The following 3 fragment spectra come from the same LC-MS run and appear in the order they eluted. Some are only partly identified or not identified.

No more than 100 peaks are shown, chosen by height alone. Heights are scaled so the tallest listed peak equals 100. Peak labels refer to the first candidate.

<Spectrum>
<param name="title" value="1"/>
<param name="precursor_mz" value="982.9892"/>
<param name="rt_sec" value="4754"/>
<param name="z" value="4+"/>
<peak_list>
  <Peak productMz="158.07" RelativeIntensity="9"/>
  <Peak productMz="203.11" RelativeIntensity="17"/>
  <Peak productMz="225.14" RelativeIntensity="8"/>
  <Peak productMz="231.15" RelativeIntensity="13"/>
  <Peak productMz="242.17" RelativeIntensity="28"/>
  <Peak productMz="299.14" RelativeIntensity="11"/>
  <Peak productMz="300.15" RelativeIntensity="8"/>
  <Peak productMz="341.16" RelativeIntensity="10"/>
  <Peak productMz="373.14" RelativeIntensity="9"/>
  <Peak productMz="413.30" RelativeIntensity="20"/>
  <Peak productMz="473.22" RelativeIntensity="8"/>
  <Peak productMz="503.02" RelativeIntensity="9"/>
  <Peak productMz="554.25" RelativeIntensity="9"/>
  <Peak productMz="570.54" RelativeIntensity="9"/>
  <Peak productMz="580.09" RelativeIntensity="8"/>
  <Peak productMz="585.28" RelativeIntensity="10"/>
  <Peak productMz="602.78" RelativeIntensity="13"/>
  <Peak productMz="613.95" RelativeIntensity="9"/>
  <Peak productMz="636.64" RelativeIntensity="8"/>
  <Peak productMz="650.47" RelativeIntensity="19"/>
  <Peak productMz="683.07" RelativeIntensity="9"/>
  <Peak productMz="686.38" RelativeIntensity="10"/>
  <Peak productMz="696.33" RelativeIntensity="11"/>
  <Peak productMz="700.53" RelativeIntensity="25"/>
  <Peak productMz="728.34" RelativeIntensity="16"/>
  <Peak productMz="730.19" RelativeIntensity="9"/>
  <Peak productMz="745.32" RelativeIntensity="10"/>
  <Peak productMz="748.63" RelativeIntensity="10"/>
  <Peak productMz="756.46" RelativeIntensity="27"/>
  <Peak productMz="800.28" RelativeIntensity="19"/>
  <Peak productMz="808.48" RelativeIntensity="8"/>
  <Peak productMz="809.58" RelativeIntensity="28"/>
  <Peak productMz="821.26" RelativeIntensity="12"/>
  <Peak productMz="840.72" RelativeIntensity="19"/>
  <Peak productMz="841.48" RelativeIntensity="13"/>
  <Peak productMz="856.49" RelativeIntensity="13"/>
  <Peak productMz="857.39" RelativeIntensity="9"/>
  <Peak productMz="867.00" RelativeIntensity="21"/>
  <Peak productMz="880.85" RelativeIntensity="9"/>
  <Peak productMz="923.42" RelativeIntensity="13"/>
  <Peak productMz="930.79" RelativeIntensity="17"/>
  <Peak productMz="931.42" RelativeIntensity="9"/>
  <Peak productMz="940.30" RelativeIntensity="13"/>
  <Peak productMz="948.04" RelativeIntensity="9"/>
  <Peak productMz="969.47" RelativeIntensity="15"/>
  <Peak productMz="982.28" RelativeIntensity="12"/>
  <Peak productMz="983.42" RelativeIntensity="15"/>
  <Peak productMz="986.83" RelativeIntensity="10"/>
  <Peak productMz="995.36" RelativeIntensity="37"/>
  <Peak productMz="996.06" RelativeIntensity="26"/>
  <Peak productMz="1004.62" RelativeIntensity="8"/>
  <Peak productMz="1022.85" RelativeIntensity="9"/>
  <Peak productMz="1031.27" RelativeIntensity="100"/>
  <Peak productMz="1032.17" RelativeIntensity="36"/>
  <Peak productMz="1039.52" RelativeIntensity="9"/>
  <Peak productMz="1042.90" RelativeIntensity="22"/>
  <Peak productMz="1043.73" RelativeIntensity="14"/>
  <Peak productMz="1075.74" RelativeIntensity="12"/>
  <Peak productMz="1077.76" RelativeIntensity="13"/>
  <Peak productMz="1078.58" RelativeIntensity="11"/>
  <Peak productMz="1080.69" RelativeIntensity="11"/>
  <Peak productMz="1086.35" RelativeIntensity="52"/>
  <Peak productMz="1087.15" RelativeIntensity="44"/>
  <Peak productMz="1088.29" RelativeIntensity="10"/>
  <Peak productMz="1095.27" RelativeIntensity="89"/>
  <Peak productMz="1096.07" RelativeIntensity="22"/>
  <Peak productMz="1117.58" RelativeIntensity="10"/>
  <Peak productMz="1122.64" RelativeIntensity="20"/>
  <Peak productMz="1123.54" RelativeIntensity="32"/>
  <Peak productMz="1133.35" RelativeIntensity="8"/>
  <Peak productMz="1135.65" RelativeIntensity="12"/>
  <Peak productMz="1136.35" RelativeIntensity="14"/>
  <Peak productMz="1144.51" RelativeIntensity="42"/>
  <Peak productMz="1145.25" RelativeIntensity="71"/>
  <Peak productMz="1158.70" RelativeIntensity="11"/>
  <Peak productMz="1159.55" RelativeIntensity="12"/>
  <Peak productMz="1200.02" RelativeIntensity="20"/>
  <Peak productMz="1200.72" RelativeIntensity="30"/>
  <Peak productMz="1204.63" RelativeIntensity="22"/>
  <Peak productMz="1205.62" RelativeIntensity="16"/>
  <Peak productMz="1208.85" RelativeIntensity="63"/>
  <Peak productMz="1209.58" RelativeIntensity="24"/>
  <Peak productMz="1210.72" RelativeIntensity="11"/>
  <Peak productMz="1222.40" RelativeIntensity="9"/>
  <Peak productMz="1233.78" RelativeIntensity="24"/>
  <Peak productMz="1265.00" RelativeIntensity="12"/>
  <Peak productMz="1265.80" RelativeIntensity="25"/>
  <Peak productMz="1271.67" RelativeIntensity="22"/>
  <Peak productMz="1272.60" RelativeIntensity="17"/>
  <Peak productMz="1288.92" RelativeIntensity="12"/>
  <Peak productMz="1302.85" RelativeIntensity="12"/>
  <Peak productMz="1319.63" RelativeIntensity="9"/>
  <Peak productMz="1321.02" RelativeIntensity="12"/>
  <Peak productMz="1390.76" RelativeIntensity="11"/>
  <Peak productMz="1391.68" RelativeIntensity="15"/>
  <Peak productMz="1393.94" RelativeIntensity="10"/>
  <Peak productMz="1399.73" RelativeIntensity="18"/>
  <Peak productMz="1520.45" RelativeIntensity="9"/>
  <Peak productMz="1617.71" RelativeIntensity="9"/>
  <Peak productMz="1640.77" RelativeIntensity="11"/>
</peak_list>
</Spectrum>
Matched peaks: 373.14 [y3 +LIK], 1004.62 [y8], 1204.63 [y10 +AE], 1319.63 [y11 +D], 1390.76 [y12 +A], 1617.71 [y14 +NL], 809.58 [y14++], 867.00 [y15++ +D], 995.36 [y17++ +EQ], 1031.27 [y18++ +A], 1095.27 [y19++ +Q], 1144.51 [y20++ +V], 1208.85 [y21++ +Q], 1265.00 [y22++ +L], 1086.35 [y28+++], 231.15 [b2 +MV], 1158.70 [b10], 580.09 [b10++], 1271.67 [b11 +L], 1399.73 [b12 +Q], 700.53 [b12++], 1640.77 [b14 +LQ], 413.30 [b4-H2O], 203.11 [a2], 1205.62 [y10 isotope], 1272.60 [b11 isotope]
Plausible peptides:
* MVSLLQEKNDLQLQVQAEQDNLADAEERCDQLIK picked at isotope +1 [moderate, 65%]
* MVSLLQEKNDLQLQVQAEQ[+0.9840]DNLADAEERCDQLIK [very low, 10%]
* MVSLLQEKNDLQLQ[+0.9840]VQAEQDNLADAEERCDQLIK [very low, 5%]
* MVSLLQEKNDLQLQVQ[+0.9840]AEQDNLADAEERCDQLIK [very low, 5%]
* other [very low, 15%]
Observed mass: 3927.928 Da (M+1 peak)

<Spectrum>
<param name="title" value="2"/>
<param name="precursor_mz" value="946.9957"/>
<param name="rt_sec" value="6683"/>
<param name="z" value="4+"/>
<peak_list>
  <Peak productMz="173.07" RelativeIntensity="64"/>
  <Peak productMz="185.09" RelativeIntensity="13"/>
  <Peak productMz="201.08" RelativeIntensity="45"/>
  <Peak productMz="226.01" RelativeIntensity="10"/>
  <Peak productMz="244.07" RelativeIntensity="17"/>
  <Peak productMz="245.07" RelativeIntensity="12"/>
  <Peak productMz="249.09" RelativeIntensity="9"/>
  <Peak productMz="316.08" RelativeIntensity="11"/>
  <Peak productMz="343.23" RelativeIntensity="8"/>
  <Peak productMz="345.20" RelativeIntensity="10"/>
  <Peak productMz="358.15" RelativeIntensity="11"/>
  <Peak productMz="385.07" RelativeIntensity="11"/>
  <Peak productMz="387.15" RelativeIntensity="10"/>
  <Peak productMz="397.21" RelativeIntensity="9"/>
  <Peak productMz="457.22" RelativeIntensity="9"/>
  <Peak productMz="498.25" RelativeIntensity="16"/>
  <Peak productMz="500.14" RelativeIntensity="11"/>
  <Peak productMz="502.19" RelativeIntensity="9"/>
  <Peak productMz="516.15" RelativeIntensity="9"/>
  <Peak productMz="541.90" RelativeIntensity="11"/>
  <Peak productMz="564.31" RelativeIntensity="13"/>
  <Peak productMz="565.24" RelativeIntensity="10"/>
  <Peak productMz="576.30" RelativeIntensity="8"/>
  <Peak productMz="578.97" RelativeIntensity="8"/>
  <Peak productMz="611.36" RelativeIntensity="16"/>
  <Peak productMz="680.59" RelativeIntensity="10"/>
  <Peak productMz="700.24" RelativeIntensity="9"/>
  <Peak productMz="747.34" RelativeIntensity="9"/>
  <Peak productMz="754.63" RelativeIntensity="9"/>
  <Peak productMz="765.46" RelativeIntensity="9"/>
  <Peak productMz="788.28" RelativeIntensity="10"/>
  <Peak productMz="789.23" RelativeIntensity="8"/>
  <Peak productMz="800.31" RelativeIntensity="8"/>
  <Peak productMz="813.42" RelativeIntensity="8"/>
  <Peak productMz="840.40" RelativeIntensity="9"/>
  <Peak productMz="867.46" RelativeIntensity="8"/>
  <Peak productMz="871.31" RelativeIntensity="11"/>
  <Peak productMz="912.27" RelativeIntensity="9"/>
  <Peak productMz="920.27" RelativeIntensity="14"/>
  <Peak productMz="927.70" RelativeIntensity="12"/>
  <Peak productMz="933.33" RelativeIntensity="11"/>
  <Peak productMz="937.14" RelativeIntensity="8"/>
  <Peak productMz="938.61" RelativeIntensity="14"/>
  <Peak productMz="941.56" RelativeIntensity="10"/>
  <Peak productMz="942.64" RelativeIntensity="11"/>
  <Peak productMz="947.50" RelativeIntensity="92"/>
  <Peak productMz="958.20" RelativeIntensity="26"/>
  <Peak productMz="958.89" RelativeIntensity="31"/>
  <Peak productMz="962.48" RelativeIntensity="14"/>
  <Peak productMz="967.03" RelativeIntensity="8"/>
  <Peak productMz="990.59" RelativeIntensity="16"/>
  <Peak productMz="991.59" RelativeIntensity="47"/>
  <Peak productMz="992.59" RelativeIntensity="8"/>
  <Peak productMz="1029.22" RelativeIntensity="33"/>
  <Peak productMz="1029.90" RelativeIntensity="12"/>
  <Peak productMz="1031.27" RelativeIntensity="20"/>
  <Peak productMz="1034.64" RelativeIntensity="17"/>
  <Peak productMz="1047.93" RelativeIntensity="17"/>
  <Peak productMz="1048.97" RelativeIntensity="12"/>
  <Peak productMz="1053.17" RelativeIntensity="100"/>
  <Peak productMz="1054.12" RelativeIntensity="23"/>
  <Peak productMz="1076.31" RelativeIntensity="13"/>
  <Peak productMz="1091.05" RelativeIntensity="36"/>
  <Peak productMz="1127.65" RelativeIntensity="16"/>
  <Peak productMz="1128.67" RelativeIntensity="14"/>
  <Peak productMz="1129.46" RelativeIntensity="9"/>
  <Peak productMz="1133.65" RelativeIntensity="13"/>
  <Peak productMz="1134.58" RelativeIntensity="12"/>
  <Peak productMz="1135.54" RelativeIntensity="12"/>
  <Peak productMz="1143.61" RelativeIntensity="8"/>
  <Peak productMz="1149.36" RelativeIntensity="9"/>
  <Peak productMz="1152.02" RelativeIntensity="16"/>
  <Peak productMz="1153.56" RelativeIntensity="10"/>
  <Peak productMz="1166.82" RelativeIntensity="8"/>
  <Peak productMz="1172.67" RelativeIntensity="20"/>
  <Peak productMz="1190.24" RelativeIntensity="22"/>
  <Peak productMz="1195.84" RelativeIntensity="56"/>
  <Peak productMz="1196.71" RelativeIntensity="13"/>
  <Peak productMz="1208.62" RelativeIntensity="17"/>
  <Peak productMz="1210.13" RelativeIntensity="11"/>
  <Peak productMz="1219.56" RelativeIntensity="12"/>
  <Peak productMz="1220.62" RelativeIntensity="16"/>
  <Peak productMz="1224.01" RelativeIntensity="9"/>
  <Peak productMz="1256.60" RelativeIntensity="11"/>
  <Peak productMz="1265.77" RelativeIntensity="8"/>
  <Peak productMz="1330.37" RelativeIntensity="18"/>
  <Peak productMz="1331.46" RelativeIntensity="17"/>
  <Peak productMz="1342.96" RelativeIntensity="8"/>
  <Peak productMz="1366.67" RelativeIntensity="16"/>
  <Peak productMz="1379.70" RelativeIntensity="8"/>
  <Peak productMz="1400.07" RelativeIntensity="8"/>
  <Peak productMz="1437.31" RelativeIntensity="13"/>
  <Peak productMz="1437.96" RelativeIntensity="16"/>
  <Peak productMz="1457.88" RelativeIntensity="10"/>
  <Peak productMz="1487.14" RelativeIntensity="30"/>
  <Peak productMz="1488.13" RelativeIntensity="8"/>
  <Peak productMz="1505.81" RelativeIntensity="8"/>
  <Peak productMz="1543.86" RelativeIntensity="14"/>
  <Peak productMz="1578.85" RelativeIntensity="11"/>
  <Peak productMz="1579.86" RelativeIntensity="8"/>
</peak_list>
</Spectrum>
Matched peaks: 244.07 [y2 +PK], 345.20 [y3 +T], 933.33 [y8], 990.59 [y9 +G], 1127.65 [y10 +H], 1256.60 [y11 +Q[+0.9840]], 938.61 [y16++], 967.03 [y17++ +G], 1031.27 [y18++ +K], 1152.02 [y20++ +KL], 1330.37 [y23++ +LED], 1379.70 [y24++ +V], 920.27 [y24+++], 1437.31 [y25++ +D], 958.89 [y25+++], 1487.14 [y26++ +V], 991.59 [y26+++], 1029.22 [y27+++ +L], 1578.85 [y28++ +A], 1053.17 [y28+++], 1091.05 [y29+++ +L], 1195.84 [y32+++ +ADE], 201.08 [b2 +SL], 387.15 [b4 +AD], 516.15 [b5 +E], 700.24 [b7 +LA], 813.42 [b8 +L], 680.59 [b19+++], 1208.62 [b22++ +MMD], 498.25 [b5-H2O], 173.07 [a2], 942.64 [prec-H2O++++], 1128.67 [y10 isotope]
Plausible peptides:
* SLADELALVDVLEDKLKGEMMDLQ[+0.9840]HGSLFLQTPK [moderate, 65%]
* SLADELALVDVLEDKLKGEMMDLQHGSLFLQ[+0.9840]TPK [very low, 10%]
* SLADELALVDVLEDKLKGEMMDLQHGSLFLQTPK picked at isotope +1 [very low, 5%]
* other [very low, 20%]
Observed mass: 3783.954 Da

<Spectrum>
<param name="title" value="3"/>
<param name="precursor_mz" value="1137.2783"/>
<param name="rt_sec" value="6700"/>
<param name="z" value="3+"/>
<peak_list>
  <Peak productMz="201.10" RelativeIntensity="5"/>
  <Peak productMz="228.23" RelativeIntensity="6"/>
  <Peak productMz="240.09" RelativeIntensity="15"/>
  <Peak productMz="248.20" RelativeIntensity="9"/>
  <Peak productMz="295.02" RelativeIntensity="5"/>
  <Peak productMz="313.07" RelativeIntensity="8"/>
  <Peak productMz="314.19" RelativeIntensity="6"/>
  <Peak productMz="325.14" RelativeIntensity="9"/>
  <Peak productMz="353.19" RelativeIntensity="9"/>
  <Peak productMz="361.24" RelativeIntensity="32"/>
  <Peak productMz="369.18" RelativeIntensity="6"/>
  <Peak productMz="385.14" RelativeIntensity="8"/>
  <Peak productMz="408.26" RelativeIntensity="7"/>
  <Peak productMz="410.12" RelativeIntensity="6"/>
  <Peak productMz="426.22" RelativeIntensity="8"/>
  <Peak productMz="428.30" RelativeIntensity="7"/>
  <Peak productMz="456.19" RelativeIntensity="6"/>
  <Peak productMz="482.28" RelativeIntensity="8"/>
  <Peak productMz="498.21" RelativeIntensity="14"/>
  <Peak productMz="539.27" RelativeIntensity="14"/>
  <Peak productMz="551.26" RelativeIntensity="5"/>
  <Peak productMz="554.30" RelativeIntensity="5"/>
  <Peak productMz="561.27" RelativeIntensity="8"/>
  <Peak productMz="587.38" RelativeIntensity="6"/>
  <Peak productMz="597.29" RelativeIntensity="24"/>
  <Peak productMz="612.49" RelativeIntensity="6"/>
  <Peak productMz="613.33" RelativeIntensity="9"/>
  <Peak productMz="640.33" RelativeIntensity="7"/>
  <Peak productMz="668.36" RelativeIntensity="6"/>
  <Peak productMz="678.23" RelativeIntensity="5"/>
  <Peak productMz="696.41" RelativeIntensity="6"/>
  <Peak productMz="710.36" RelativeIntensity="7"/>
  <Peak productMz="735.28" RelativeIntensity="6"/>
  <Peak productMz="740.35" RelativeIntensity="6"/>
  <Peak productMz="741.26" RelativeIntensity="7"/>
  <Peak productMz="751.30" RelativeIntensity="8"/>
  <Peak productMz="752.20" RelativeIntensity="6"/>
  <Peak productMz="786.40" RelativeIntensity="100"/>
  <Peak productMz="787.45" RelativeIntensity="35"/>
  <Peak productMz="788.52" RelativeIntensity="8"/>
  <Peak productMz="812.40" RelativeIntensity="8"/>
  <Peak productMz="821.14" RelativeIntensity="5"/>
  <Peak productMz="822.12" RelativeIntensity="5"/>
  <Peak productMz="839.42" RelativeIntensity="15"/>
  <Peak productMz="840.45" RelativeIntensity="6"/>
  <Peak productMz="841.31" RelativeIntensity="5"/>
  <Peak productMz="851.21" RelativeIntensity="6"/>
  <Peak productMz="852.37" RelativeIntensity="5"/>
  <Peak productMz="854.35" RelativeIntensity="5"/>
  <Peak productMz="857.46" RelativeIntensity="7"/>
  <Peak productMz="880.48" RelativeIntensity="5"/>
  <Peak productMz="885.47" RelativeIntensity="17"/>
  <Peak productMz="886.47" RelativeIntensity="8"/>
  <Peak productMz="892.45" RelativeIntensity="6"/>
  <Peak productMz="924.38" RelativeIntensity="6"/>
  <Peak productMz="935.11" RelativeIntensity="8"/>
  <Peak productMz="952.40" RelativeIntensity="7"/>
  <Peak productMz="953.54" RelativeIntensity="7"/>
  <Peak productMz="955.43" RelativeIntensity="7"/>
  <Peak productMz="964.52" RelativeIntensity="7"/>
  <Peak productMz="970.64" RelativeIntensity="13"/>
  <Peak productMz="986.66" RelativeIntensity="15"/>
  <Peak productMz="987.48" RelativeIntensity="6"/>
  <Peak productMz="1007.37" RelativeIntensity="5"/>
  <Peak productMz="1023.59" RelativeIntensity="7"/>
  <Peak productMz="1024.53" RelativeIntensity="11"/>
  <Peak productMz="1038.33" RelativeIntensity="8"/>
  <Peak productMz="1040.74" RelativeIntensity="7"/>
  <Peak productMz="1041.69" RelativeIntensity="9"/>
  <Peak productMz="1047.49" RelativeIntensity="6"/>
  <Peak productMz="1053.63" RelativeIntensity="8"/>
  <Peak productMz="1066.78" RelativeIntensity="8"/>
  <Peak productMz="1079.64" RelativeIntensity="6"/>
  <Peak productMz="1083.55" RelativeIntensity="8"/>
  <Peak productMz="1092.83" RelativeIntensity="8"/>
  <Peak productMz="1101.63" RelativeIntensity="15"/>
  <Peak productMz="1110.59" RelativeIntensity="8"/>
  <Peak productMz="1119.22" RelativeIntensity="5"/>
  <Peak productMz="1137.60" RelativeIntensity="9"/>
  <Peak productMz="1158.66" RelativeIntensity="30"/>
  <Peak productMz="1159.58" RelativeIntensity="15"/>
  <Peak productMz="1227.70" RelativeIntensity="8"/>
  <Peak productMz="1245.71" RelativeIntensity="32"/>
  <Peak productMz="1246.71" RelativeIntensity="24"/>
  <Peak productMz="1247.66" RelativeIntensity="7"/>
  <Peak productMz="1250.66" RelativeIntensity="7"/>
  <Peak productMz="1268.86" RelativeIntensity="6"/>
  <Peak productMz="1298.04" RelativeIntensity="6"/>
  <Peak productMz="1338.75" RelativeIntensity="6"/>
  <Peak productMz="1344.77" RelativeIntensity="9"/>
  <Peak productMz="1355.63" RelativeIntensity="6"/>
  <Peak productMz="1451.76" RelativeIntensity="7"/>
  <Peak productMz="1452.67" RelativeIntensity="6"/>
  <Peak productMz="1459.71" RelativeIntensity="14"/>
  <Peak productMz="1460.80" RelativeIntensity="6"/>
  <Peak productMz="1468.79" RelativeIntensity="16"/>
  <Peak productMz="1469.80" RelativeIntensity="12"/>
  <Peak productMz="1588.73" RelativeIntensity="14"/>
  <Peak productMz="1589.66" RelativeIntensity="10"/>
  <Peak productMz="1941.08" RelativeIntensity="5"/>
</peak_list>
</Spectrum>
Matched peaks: 248.20 [y2 +TK], 361.24 [y3 +L], 561.27 [y5 +SI], 786.40 [y7 +PQ], 885.47 [y8 +V], 986.66 [y9 +T], 1101.63 [y10 +D], 1158.66 [y11 +G], 1245.71 [y12 +S], 1344.77 [y13 +V], 1459.71 [y14 +D], 1588.73 [y15 +E], 1941.08 [y19], 201.10 [b2 +EA], 587.38 [b6], 857.46 [b9 +NGV], 970.64 [b10 +L], 1041.69 [b11 +A], 1355.63 [b14 +SLN], 1468.79 [b15 +L], 1083.55 [y10-H2O], 1227.70 [y12-H2O], 385.14 [b4-H2O], 498.21 [b5-H2O], 740.35 [b8-H2O], 741.26 [b8-NH3], 839.42 [b9-H2O], 953.54 [b10-NH3], 1023.59 [b11-H2O], 1110.59 [b12-H2O], 1338.75 [b14-NH3], 1451.76 [b15-NH3], 787.45 [y7 isotope], 886.47 [y8 isotope], 987.48 [y9 isotope], 1159.58 [y11 isotope], 1246.71 [y12 isotope], 1452.67 [b15-NH3 isotope], 1460.80 [y14 isotope], 1469.80 [b15 isotope], 1589.66 [y15 isotope]
Plausible peptides:
* EATTLANGVLASLNLPAAIEDVSGDTVPQSILTK picked at isotope +1 [high, 90%]
Mods: none | Intensity explained: 58% | Observed mass: 3408.813 Da (M+1 peak)

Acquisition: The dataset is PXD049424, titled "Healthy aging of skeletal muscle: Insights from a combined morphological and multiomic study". Sample organism: Homo sapiens. Cryosections lysed in SDS buffer with sonication, reduced (TCEP), alkylated (IAA), S-Trap trypsin digestion; nano-LC C18 120 min gradient, DIA acquisition on Orbitrap with iRT standards; MaxQuant library-based LFQ. Sample details: material: skeletal muscle biopsy; clinical group: healthy (no neuromuscular disorder); extract: whole tissue protein lysate, tryptic digest. Proteolytic enzyme: trypsin. Instrument used: Orbitrap Fusion Lumos. Fragmentation used: HCD. The fragment scans are low resolution (about ±0.5 m/z).